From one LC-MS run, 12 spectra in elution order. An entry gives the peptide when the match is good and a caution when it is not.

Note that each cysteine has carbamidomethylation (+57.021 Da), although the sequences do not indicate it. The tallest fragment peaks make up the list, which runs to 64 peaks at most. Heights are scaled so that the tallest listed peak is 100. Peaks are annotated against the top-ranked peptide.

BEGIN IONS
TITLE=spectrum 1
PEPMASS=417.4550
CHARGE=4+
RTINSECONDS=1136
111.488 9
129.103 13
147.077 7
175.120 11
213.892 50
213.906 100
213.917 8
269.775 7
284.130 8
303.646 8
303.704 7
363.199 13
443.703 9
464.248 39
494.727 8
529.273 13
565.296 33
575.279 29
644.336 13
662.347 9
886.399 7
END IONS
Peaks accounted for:
175.120	y1
363.199	y3
464.248	y4
565.296	y5
662.347	y6
644.336	y6-H2O
886.399	b9-H2O
443.703	b9-H2O^2
Peptide candidates:
1. KRDSDAGSSTPTTSTR [0.90]
Elemental formula: C64H111N23O29
Share of listed intensity explained: 34%
Cleavages seen: 5 of 15
Protein: SWI/SNF-related matrix-associated actin-dependent regulator of chromatin subfamily A member 4 (SMARCA4, P51532)
Taxon: Homo sapiens

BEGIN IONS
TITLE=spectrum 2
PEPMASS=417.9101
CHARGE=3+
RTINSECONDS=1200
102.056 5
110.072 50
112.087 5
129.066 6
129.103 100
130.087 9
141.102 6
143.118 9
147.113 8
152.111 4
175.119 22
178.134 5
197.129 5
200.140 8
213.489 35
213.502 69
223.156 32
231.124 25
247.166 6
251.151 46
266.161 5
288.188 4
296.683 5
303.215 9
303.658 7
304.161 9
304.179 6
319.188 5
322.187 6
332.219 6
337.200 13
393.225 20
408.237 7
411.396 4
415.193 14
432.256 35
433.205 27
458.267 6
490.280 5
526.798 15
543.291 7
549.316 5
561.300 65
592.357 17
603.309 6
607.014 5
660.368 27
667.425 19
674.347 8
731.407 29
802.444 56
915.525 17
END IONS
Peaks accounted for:
147.113	y1
303.215	y2
152.111	y2^2
432.256	y3
561.300	y4
660.368	y5
731.407	y6
802.444	y7
915.525	y8
458.267	y8^2
526.798	y9^2
200.140	b2
337.200	b3
592.357	b6
296.683	b6^2
129.103	y1-H2O
130.087	y1-NH3
543.291	y4-H2O
319.188	b3-H2O
223.156	internal HL-CO
251.151	internal HL
266.161	internal KH
322.187	internal HLA
393.225	internal HLAA
415.193	internal EER
102.056	imm(E)
110.072	imm(H)
112.087	imm(R-NH3)
Peptide candidates:
1. AKHLAAVEERK [0.99]
Elemental formula: C54H94N18O16
Share of listed intensity explained: 67%
Cleavages seen: 9 of 10

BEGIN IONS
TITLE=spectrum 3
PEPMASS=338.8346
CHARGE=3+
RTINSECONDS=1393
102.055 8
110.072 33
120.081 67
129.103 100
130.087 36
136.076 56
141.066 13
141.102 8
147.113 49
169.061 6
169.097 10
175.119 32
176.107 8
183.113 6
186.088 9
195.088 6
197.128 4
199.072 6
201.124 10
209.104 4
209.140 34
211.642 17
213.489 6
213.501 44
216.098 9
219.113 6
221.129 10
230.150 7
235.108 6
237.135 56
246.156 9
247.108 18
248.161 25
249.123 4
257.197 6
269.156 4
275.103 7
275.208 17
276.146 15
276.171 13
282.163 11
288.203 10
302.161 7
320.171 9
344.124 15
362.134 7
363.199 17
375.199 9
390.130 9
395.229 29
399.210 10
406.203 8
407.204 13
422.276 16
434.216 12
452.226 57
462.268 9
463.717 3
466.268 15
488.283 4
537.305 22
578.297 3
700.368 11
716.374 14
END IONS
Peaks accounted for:
147.113	y1
275.208	y2
422.276	y3
211.642	y3^2
537.305	y4
269.156	y4^2
700.368	y5
186.088	b2
129.103	y1-H2O
130.087	y1-NH3
257.197	y2-H2O
406.203	y6-H2O^2
463.717	y7-NH3^2
169.061	b2-NH3
102.055	imm(E)
120.081	imm(F)
136.076	imm(Y)
Peptide candidates:
1. ANEYDFKK [0.99]
Elemental formula: C46H67N11O15
Share of listed intensity explained: 39%
Cleavages seen: 6 of 7

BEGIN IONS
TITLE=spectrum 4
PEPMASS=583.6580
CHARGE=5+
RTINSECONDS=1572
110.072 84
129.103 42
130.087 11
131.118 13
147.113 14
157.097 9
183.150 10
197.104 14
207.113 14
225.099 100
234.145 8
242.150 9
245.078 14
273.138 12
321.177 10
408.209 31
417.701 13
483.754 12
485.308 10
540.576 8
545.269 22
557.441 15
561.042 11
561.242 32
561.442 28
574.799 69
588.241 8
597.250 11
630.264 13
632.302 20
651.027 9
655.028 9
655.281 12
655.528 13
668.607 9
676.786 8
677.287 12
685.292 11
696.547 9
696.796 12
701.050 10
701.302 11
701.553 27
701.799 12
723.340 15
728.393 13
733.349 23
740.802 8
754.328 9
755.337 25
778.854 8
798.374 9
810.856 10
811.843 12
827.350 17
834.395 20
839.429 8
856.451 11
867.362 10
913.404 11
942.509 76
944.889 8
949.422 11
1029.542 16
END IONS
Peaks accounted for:
147.113	y1
234.145	y2
321.177	y3
408.209	y4
545.269	y5
273.138	y5^2
632.302	y6
733.349	y7
834.395	y8
417.701	y8^2
949.422	y9
597.250	y11^2
754.328	y14^2
811.843	y15^2
944.889	y17^2
630.264	y17^3
668.607	y18^3
827.350	y22^3
561.042	y25^5
798.374	b7
129.103	y1-H2O
130.087	y1-NH3
588.241	y11-H2O^2
867.362	y16-H2O^2
183.150	a2
685.292	internal PSHSFE
110.072	imm(H)
561.242	y25^5+i
561.442	y25^5+2i
Peptide candidates:
1. LPSHSFEIDHEDADKDEDTTSHSSSK [0.99]
Elemental formula: C120H180N34O51
Share of listed intensity explained: 45%
Cleavages seen: 17 of 25
Protein: Dedicator of cytokinesis protein 10 (DOCK10, Q96BY6)
Taxon: Homo sapiens

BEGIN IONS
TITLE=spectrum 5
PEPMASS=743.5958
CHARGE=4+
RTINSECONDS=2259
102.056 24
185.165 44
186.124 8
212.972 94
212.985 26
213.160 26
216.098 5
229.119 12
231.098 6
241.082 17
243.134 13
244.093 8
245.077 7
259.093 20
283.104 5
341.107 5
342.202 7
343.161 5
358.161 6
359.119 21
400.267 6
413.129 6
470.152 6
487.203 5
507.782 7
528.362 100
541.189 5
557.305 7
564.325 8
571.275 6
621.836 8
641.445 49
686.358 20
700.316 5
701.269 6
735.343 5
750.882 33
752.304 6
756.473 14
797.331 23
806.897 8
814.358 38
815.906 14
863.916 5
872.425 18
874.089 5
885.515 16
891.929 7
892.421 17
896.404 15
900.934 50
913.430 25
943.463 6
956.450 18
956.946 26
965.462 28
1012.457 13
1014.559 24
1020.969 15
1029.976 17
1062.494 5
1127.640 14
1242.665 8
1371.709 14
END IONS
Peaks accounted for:
528.362	y4
641.445	y5
756.473	y6
885.515	y7
1014.559	y8
507.782	y8^2
1127.640	y9
564.325	y9^2
1242.665	y10
621.836	y10^2
1371.709	y11
686.358	y11^2
750.882	y12^2
872.425	y14^2
900.934	y15^2
965.462	y16^2
1029.976	y17^2
213.160	b2
342.202	b3
571.275	b5
700.316	b6
814.358	b7
913.430	b8
806.897	y13-NH3^2
863.916	y14-NH3^2
891.929	y15-H2O^2
892.421	y15-NH3^2
956.450	y16-H2O^2
956.946	y16-NH3^2
1020.969	y17-H2O^2
797.331	b7-NH3
896.404	b8-NH3
185.165	a2
216.098	internal EN-CO
229.119	internal VE
231.098	internal EE-CO
241.082	internal EE-H2O
243.134	internal LE
244.093	internal EN
245.077	internal DE
259.093	internal EE
341.107	internal END-H2O
343.161	internal ENV
358.161	internal VEE
359.119	internal END
487.203	internal EEDL
102.056	imm(E)
Peptide candidates:
1. VLENDENVEEGNEEEDLEEDIPKRK [0.99]
Elemental formula: C122H195N33O53
Share of listed intensity explained: 80%
Cleavages seen: 18 of 24
Protein: Zinc finger protein DPF3 (DPF3, Q92784)
Taxon: Homo sapiens

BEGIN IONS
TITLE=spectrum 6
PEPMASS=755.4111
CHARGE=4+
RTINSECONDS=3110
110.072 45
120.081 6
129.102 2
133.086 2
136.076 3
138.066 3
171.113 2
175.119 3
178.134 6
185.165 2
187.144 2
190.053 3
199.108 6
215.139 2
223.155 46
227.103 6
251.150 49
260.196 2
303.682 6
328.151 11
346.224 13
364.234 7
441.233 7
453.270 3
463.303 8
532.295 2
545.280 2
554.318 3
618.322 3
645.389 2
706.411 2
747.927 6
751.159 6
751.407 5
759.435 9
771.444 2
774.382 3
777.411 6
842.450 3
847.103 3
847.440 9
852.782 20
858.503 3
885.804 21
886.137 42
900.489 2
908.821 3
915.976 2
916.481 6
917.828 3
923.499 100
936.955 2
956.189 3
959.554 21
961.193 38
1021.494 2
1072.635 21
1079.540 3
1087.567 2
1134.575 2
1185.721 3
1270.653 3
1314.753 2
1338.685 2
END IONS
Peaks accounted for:
175.119	y1
545.280	y4
771.444	y6
900.489	y7
842.450	y14^2
915.976	y15^2
1087.567	y18^2
777.411	y19^3
852.782	y21^3
885.804	y22^3
923.499	y23^3
961.193	y24^3
251.150	b2
364.234	b3
463.303	b4
1338.685	y11-NH3
346.224	b3-H2O
916.481	b16-NH3^2
223.155	a2
751.159	precursor-NH3^4
187.144	internal TL-CO
199.108	internal PE-CO
215.139	internal TL
227.103	internal PE
110.072	imm(H)
120.081	imm(F)
751.407	precursor-NH3^4+i
886.137	y22^3+i
Peptide candidates:
1. HLLVPERETLFNTLANNREIINQQR [0.99]
Elemental formula: C131H216N42O40
Share of listed intensity explained: 73%
Cleavages seen: 12 of 24
Protein: Nuclear pore complex protein Nup214 (NUP214, P35658)
Taxon: Homo sapiens

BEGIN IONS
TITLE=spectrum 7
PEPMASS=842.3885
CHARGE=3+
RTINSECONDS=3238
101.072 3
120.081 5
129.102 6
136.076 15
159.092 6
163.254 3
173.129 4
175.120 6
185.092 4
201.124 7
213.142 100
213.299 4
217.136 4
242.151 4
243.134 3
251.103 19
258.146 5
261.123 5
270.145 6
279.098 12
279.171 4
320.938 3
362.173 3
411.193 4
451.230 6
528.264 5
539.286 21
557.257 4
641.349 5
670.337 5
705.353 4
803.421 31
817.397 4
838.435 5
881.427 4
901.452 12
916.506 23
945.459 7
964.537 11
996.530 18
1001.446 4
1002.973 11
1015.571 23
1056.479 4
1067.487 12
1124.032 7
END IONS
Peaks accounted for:
175.120	y1
901.452	y7
451.230	y7^2
817.397	y13^2
881.427	y14^2
945.459	y15^2
1002.973	y16^2
1067.487	y17^2
1124.032	y18^2
279.098	b2
251.103	a2
101.072	imm(Q)
120.081	imm(F)
136.076	imm(Y)
159.092	imm(W)
Peptide candidates:
1. DYLEDQQGGREFWPQEVWSR [0.90]
Elemental formula: C113H157N31O36
Share of listed intensity explained: 28%
Cleavages seen: 8 of 19
Protein: Squalene synthase (FDFT1, P37268)
Taxon: Homo sapiens

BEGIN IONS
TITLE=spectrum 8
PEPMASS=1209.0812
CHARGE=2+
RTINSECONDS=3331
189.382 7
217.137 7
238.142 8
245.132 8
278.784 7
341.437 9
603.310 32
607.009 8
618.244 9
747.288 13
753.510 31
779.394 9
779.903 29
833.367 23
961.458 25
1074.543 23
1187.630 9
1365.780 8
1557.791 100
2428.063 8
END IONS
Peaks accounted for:
603.310	y5
833.367	y7
961.458	y8
1074.543	y9
1187.630	y10
1557.791	y13
779.394	y13^2
245.132	b2
618.244	b5
747.288	b6
217.137	a2
Peptide candidates:
1. LMEEDELPSWIIKDDAEVER [0.45]
2. LMEEDELPSWILKDDAEVER [0.45]
The sequence fits with Ile and with Leu.

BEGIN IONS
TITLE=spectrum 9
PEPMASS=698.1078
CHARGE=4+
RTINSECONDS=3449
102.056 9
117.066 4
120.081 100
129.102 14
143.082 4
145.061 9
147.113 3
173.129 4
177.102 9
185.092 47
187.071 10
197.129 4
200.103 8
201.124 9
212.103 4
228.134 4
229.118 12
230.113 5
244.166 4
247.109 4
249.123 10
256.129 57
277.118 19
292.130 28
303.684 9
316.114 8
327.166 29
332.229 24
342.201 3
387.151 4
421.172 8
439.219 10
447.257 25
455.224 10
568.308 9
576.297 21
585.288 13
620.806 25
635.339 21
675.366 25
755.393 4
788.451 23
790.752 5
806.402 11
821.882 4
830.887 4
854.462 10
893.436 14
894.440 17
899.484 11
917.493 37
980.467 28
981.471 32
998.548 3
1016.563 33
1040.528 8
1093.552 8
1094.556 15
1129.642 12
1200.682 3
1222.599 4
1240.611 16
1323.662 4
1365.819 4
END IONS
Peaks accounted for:
147.113	y1
806.402	y8
893.436	y9
980.467	y10
1093.552	y11
1240.611	y12
620.806	y12^2
1323.662	y24^2
129.102	y1-H2O
1222.599	y12-H2O
256.129	internal SPA
102.056	imm(E)
120.081	imm(F)
981.471	y10+i
Peptide candidates:
1. (+42.01)-TFYVASLALELIWM(+15.99)LSSPAGPSSYK [0.90]
Elemental formula: C131H197N27O38S
Share of listed intensity explained: 35%
Cleavages seen: 7 of 24
Protein: Isoform 4 of Four and a half LIM domains protein 1 (FHL1, Q13642-4)
Taxon: Homo sapiens

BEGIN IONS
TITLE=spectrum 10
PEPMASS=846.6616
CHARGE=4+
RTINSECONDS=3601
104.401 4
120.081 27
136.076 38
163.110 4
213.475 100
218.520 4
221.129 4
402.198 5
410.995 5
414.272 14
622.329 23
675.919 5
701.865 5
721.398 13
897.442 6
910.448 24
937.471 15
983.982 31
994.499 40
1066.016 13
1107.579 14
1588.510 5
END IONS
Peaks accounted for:
622.329	y5
721.398	y6
937.471	y8
994.499	y9
1107.579	y10
910.448	b16^2
983.982	b17^2
221.129	a2
120.081	imm(F)
136.076	imm(Y)
Peptide candidates:
1. TFGQKPVKFQLEDDGEFYM(+15.99)IGSEVGNYLR [0.90]
Elemental formula: C153H227N37O48S
Share of listed intensity explained: 57%
Cleavages seen: 7 of 28
Protein: SWI/SNF-related matrix-associated actin-dependent regulator of chromatin subfamily B member 1 (SMARCB1, Q12824)
Taxon: Homo sapiens

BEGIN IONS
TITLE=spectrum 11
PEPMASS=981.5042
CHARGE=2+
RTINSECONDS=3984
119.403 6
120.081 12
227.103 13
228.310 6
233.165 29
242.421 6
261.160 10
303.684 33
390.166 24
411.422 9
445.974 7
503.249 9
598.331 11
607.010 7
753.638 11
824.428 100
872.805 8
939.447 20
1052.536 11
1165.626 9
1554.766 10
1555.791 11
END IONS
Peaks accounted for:
598.331	y5
824.428	y7
939.447	y8
1052.536	y9
1165.626	y10
1554.766	y13
261.160	b2
233.165	a2
227.103	internal PE
390.166	internal PEY
503.249	internal PEYI
120.081	imm(F)
Peptide candidates:
1. FLFPEYILDPEPQPTR [0.90]
Elemental formula: C94H136N20O26
Share of listed intensity explained: 71%
Cleavages seen: 7 of 15
Protein: Nitric oxide-associated protein 1 (NOA1, Q8NC60)
Taxon: Homo sapiens

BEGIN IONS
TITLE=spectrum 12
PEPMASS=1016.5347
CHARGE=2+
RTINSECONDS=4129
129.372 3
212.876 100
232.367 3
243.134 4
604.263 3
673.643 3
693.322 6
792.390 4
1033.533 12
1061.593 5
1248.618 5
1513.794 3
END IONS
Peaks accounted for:
693.322	y5
792.390	y6
1033.533	y9
1248.618	y11
243.134	b2
Peptide candidates:
1. ELVLSELSQGLAVELM(+15.99)ER [0.90]
Elemental formula: C87H150N22O31S
Share of listed intensity explained: 20%
Cleavages seen: 5 of 17
Protein: Germinal-center associated nuclear protein (MCM3AP, O60318)
Taxon: Homo sapiens

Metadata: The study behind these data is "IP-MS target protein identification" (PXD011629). Conditions of this sample: material: SDS-PAGE gel band of immunoprecipitate; treatment: immunoprecipitation with monoclonal antibody; extract: antibody pull-down, in-gel digest. Digestion protease: trypsin. Fragmentation = HCD.